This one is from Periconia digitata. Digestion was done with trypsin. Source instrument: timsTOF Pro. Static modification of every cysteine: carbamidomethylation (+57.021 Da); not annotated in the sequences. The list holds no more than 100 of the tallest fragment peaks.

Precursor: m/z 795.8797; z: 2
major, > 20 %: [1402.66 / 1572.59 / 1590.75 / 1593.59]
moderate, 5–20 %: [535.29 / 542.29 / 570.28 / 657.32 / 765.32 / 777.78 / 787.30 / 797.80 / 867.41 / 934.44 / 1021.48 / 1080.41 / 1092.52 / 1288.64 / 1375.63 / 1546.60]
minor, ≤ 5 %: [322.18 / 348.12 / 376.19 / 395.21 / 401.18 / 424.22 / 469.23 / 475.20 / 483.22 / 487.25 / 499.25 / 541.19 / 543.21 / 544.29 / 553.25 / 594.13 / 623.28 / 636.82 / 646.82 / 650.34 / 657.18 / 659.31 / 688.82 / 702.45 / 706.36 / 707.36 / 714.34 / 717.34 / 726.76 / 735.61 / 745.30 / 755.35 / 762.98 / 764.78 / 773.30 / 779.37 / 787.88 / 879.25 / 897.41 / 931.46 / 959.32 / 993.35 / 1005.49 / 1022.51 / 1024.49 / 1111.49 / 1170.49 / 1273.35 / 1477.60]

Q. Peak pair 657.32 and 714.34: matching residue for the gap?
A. The peaks are 57.02 apart, matching glycine (G) with residue mass 57.02.

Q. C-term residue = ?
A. Arginine [R].

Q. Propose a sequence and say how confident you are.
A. STNPVASGGNGGGNVFR - 0.99

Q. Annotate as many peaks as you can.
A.
y2	322.18
int(PVASGG)	469.23
b5	499.25
y4	535.29
a6	542.29
b6-NH3	553.25
b6	570.28
b7	657.32
y7	706.36
b8	714.34
b10-H2O	867.41
y10	934.44
y11	1021.48
y12	1092.52
b14	1170.49
y14	1288.64
y15	1402.66
precursor	1590.75

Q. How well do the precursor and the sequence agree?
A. Calculated m/z 795.8846 implies an error of -6.1 ppm.